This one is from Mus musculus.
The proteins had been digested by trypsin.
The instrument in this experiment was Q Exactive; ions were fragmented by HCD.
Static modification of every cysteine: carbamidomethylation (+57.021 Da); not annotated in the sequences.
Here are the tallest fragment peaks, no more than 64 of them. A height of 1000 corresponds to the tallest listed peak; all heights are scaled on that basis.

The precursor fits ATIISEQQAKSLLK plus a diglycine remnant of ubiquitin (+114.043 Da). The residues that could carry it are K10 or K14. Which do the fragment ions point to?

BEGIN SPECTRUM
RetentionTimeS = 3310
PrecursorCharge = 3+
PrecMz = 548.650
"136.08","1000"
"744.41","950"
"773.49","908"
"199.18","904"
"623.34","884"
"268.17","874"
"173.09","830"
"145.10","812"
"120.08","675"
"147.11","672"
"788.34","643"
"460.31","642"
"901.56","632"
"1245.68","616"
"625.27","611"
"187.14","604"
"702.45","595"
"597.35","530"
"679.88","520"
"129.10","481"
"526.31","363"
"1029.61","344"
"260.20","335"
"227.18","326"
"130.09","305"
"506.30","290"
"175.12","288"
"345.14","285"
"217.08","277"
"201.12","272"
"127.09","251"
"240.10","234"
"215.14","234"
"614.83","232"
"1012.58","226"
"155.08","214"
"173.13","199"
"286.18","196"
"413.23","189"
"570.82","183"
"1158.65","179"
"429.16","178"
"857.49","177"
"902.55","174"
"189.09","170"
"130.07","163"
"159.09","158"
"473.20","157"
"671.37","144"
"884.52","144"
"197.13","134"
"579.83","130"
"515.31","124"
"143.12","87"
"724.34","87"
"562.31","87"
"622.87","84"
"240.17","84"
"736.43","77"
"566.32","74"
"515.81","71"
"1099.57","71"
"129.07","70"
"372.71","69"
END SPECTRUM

What is seen for y_1 at 147.11, y_3^2 at 187.14 and y_4 at 460.31 fits K10 and does not fit K14. site: K10 | peptide: ATIISEQQAK[+114.0429]SLLK.

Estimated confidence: 0.99
Fragment ions: {"773.49": "y_6", "199.18": "int II-CO", "623.34": "y_10^2", "268.17": "b_3-H2O", "173.09": "b_2", "145.10": "a_2", "147.11": "y_1", "460.31": "y_4", "1245.68": "y_10", "187.14": "y_3^2", "702.45": "y_5", "679.88": "y_11^2", "129.10": "y_1-H2O", "1029.61": "y_8", "260.20": "y_2", "227.18": "int II", "130.09": "y_1-NH3", "506.30": "y_8-H2O^2", "345.14": "int SEQ", "217.08": "int SE", "201.12": "int IS", "215.14": "int TI", "614.83": "y_10-NH3^2", "1012.58": "y_8-NH3", "155.08": "b_2-H2O", "173.13": "int IS-CO", "286.18": "b_3", "570.82": "y_9-H2O^2", "1158.65": "y_9", "189.09": "int SE-CO", "473.20": "int SEQQ", "671.37": "y_11-NH3^2", "884.52": "y_7-NH3", "197.13": "int TI-H2O", "579.83": "y_9^2", "736.43": "y_12^2"}